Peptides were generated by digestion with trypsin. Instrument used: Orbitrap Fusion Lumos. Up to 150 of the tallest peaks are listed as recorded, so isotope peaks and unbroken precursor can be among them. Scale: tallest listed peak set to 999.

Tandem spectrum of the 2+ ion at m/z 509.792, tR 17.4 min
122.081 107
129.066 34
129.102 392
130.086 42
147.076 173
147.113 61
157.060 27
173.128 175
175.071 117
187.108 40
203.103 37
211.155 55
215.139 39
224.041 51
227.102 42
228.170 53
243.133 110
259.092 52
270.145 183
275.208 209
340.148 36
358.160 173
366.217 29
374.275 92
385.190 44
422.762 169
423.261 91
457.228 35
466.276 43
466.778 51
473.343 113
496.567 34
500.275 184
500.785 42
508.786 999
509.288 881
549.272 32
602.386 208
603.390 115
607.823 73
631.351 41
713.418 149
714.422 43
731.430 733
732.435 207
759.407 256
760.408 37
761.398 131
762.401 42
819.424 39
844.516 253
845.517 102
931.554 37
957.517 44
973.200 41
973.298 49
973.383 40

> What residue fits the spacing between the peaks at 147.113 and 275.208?
Peak-to-peak difference 128.095; matches lysine (K), residue mass 128.095.

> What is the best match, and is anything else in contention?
{"SSIEEVVKK": "very high"}

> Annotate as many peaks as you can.
- y1, 147.11
- y2, 275.21
- y3, 374.28
- y4, 473.34
- y5, 602.39
- y6, 731.43
- y6++, 366.22
- y7, 844.52
- y7++, 422.76
- y8, 931.55
- y8++, 466.28
- b2, 175.07
- y1-H2O, 129.10
- y1-NH3, 130.09
- y6-H2O, 713.42
- b2-H2O, 157.06
- b3-H2O, 270.15
- a2, 147.08
- precursor-H2O++, 500.79
- int IE-CO, 215.14
- int VK, 228.17
- int IE, 243.13
- int EE, 259.09
- int EEV-H2O, 340.15
- int EEV, 358.16
- int EEVV, 457.23
- y7++ M+1, 423.26
- y5 M+1, 603.39
- y6-H2O M+1, 714.42
- y6 M+1, 732.44
- y7 M+1, 845.52

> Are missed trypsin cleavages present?
1, C-terminal to K8.

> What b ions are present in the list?
b2.

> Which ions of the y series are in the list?
y1, y2, y3, y4, y5, y6, y7 and y8.

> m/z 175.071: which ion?
The ion observed at m/z 175.071 is b2. It represents the first 2 residues (SS), charge 1+.